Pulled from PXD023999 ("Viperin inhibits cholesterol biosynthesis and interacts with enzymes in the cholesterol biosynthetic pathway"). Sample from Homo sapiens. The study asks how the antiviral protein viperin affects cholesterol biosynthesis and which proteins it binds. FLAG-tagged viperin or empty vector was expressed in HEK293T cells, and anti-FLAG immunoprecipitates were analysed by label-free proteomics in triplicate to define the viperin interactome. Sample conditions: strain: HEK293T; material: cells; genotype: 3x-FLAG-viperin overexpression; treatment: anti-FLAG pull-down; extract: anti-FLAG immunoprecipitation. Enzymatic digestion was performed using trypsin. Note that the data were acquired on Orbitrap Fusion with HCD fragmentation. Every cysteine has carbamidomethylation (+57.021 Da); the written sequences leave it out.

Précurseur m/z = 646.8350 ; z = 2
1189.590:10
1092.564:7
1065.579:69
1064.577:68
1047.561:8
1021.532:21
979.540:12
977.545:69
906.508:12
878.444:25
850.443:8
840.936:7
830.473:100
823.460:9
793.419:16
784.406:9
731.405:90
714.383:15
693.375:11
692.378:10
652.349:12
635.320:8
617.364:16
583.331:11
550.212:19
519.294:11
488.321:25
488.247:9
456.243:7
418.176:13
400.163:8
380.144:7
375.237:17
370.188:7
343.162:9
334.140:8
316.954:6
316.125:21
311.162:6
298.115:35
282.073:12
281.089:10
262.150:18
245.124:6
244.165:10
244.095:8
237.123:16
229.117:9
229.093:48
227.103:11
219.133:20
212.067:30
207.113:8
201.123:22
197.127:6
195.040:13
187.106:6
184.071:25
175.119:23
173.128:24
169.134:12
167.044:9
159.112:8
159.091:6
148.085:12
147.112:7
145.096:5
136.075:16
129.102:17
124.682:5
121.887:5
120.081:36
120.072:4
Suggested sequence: NNSFVNEIISR
Match probability: 0.99
Alternative assignments: -
Modified residues: none | Chemical formula: C55H89N17O19 | Calculated monoisotopic mass: 1291.6521 Da | Backbone bonds with an ion: 9 of 10 | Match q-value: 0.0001 | Protein match: DNA mismatch repair protein Msh2 (MSH2, P43246) | Residues: 919-929 | Observed mass: 1291.655 Da | Order taken from the database: none
Peaks accounted for:
175.12 y1
262.15 y2
375.24 y3
488.32 y4
617.36 y5
731.41 y6
830.47 y7
977.55 y8
1064.58 y9
229.09 b2
316.13 b3
245.12 y2-NH3
714.38 y6-NH3
1047.56 y9-NH3
212.07 b2-NH3
298.12 b3-H2O
173.13 internal IS-CO
201.12 internal IS
244.10 internal NE
343.16 internal VNE
456.24 internal VNEI
120.08 immonium F
1065.58 y9 13C